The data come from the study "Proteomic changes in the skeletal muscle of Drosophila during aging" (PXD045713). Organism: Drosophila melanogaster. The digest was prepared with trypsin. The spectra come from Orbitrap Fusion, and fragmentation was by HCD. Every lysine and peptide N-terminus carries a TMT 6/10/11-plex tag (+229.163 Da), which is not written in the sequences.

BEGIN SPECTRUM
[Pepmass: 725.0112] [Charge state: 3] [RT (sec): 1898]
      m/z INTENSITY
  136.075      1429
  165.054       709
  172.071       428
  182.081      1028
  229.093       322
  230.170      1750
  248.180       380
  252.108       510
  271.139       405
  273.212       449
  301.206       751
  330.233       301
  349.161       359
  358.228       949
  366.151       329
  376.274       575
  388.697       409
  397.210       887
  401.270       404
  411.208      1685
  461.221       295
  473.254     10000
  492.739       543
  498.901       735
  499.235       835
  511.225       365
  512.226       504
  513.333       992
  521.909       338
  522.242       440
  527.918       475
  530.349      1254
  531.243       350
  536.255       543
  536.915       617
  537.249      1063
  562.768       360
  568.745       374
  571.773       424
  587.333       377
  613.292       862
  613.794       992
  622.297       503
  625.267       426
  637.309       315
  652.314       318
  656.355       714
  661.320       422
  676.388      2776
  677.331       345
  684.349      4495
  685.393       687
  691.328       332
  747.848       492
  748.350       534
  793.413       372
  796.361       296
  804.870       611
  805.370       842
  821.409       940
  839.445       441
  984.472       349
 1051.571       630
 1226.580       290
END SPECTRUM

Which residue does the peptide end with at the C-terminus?
Tyrosine (Y).

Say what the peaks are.
136.075 = Imm-Y, 172.071 = internal NG, 182.081 = y(1), 229.093 = internal NN, 230.170 = whole tag, 252.108 = internal NH, 271.139 = internal NGV, 330.233 = a(1), 349.161 = internal PNH, 358.228 = b(1), 366.151 = internal HNN, 411.208 = b(5)++, 473.254 = b(2), 492.739 = b(6)++, 512.226 = internal PNHY, 536.255 = b(7)++, 562.768 = b(8)-H2O++, 571.773 = b(8)++, 613.292 = b(9)-H2O++, 613.794 = b(9)-H2O++ 13C, 622.297 = b(9)++, 656.355 = a(4), 684.349 = b(4), 747.848 = b(11)++, 748.350 = b(11)++ 13C, 793.413 = a(5), 796.361 = b(12)-NH3++, 804.870 = b(12)++, 805.370 = b(12)++ 13C, 821.409 = b(5), 984.472 = b(6)

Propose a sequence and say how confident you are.
QDPNHYSATHNNINGVY [0.99]

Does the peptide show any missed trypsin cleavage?
No missed cleavages.

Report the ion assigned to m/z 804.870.
The peak at m/z 804.870 is b(12)++: the first 12 residues (QDPNHYSATHNN), charge 2+.

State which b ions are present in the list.
b1, b2, b4, b5, b6, b7, b8, b9, b11 and b12.